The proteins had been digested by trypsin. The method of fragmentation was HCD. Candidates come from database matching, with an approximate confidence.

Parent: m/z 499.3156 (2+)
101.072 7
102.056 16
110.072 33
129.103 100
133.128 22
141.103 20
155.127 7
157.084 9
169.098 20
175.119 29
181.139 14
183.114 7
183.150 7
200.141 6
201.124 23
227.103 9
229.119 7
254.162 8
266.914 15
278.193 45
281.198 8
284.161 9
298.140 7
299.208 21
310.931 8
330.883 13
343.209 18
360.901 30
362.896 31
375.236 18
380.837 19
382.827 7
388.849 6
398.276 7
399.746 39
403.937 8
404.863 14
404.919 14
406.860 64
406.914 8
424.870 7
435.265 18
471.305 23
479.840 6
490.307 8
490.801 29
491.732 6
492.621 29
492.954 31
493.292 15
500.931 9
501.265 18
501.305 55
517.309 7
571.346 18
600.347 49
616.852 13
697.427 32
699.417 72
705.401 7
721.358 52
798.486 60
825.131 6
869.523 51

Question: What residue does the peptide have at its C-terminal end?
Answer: R, arginine.

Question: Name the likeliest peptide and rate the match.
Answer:
1) KAVVEKPAR (99%)

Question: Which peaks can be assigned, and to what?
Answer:
y6	699.417
y7	798.486
y8	869.523
y5	600.347
y7^2	399.746
y1	175.119
parent-NH3^2	490.801
y4	471.305
b3	299.208
y8^2	435.265
y3	343.209
E immonium	102.056
parent-H2O^2	490.307
b3-H2O	281.198
b4	398.276
b2-NH3	183.114
b2	200.141

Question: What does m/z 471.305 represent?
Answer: m/z 471.305 is assigned as y4, that is, the last 4 residues (KPAR), charge 1+.

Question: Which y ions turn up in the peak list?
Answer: y1, y3, y4, y5, y6, y7 and y8.

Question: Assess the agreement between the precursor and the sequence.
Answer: The mass error is +8.6 ppm, as the calculated m/z is 499.3113.

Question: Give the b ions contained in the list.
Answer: b2, b3 and b4.